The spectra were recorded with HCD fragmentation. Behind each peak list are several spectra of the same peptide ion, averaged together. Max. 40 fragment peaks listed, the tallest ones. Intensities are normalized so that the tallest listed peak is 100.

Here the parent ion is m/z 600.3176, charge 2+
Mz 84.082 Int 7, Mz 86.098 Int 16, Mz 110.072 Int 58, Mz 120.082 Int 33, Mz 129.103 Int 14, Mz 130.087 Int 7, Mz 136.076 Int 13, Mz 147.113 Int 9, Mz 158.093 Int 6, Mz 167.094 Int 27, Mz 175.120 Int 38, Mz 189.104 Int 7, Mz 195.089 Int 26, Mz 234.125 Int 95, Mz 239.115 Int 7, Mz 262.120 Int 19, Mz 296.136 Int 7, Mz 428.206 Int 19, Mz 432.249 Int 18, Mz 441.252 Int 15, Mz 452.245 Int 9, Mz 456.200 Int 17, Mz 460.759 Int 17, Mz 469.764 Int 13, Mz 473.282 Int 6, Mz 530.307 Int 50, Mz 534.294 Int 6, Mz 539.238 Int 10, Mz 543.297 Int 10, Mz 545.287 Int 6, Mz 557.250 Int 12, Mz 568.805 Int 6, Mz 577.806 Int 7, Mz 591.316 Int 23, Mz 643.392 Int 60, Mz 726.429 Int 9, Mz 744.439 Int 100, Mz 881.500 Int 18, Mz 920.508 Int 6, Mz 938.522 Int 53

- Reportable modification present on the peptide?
  Yes. What should be reported: carbamidomethylation on the N-terminus.

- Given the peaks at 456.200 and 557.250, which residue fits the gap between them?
  The separation is 101.050, consistent with threonine (T) at residue mass 101.048.

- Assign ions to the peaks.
  Imm-L/I at 86.098; Imm-H at 110.072; Imm-F at 120.082; y1-NH3 at 158.093; int. GH-CO at 167.094; y1 at 175.120; int. GH at 195.089; a2 at 234.125; int. HT at 239.115; b2 at 262.120; int. GHT at 296.136; a4 at 428.206; y8-H2O 2+ at 432.249; y8 2+ at 441.252; b4 at 456.200; y9-H2O 2+ at 460.759; y9 2+ at 469.764; y4 at 473.282; y5 at 530.307; y10-H2O 2+ at 534.294; b5-H2O at 539.238; y10 2+ at 543.297; b5 at 557.250; precursor-H2O 2+ at 591.316; y6 at 643.392; y7-H2O at 726.429; y7 at 744.439; y8 at 881.500; y9-H2O at 920.508; y9 at 938.522

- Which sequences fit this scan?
  [Carbamidomethyl]-GFGHTLGNALR [confident]

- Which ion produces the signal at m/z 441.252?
  m/z 441.252 = y8 2+; the last 8 residues (HTLGNALR), charge 2+.

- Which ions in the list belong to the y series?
  y1, y4, y5, y6, y7, y8, y9 and y10.

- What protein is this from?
  DNA-directed RNA polymerase subunit alpha (rpoA, P0A7Z4), residues 34 to 44.